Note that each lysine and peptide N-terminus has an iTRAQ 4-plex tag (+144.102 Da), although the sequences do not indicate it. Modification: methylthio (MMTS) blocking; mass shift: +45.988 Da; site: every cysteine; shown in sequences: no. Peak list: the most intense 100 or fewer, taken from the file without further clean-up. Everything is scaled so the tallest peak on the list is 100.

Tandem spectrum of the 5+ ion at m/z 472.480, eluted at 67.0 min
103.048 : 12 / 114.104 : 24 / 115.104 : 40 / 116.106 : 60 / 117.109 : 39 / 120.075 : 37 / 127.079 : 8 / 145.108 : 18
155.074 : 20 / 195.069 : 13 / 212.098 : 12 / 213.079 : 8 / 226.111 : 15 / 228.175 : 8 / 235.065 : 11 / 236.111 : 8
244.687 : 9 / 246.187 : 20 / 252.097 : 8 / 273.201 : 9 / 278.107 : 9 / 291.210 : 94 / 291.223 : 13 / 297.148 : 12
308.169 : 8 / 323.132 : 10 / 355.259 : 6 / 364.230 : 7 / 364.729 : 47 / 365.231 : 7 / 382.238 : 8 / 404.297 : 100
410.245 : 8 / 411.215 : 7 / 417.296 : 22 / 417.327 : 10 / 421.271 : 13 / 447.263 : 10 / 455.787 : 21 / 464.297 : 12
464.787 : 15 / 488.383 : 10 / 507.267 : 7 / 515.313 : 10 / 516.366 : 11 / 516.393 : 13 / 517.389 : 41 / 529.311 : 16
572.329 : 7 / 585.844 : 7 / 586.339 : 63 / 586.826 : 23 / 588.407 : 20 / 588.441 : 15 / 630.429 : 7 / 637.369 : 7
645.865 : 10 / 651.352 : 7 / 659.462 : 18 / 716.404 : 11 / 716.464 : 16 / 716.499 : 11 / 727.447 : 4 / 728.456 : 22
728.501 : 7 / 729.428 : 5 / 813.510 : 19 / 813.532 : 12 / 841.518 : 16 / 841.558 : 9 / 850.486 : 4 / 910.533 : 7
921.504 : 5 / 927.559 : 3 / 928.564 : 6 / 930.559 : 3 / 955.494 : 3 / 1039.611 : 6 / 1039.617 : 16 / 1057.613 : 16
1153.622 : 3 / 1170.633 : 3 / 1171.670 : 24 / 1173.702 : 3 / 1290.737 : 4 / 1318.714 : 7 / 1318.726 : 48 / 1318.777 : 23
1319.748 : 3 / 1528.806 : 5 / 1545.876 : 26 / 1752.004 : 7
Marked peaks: 291.210 = y1 +K; 404.297 = y2 +L; 517.389 = y3 +L; 659.462 = y5 +AA; 813.532 = y7 +PG; 927.559 = y8 +N; 464.297 = y8^2; 516.366 = b2 +KV; 728.456 = b4 +PD; 364.729 = b4^2; 421.271 = b5^2 +L; 928.564 = b6 +S; 464.787 = b6^2; 1057.613 = b7 +E; 529.311 = b7^2; 1171.670 = b8 +N; 586.339 = b8^2; 1318.726 = b9 +F; 716.404 = b10^2 +I; 1545.876 = b11 +N; 921.504 = b15^2; 910.533 = y8-NH3; 585.844 = y10-NH3^2; 455.787 = b6-H2O^2; 1039.611 = b7-H2O; 651.352 = b9-NH3^2; 1528.806 = b11-NH3; 488.383 = a2; 1290.737 = a9; 145.108 = intact tag; 114.104 = reporter ion; 115.104 = reporter ion; 116.106 = reporter ion; 117.109 = reporter ion; 365.231 = b4^2 M+1
Top candidate: KVPDLSENFINPGAALLK
Chance of being right: 99%
Intensity explained: 58%
Cleavages seen: 13 of 17
Precursor neutral mass: 2357.364 Da

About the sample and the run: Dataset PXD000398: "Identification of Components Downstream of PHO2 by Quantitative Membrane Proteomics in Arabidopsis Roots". The sample analysed here came from Arabidopsis thaliana. The proteins underwent trypsin digestion. The instrument used was TripleTOF 5600.